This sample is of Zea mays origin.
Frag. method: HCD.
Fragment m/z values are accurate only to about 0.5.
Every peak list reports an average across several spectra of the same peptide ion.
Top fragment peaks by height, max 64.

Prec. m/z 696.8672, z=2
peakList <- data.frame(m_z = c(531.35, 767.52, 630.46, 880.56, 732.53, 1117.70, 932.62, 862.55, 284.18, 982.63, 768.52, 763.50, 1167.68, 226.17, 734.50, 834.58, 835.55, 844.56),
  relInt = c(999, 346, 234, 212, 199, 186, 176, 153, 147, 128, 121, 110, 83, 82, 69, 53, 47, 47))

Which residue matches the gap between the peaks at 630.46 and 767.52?
A residue mass of 137.06, that of histidine (H), matches the observed gap of 137.06.

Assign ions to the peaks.
531.35 [y5]; 630.46 [y6 +V]; 767.52 [y7 +H]; 880.56 [y8 +I]; 1167.68 [y10 +WT]; 226.17 [b3 +AGP]; 763.50 [b7]; 862.55 [b8 +V]; 1117.70 [b11 +PTG]; 844.56 [b8-H2O]; 834.58 [a8]; 768.52 [y7 13C]

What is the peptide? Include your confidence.
AGPWTIHVPTGEK, confident

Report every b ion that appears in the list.
b3, b7, b8 and b11.

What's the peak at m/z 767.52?
m/z 767.52 is y7: the last 7 residues (HVPTGEK), charge 1+.

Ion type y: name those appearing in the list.
y5, y6, y7, y8 and y10.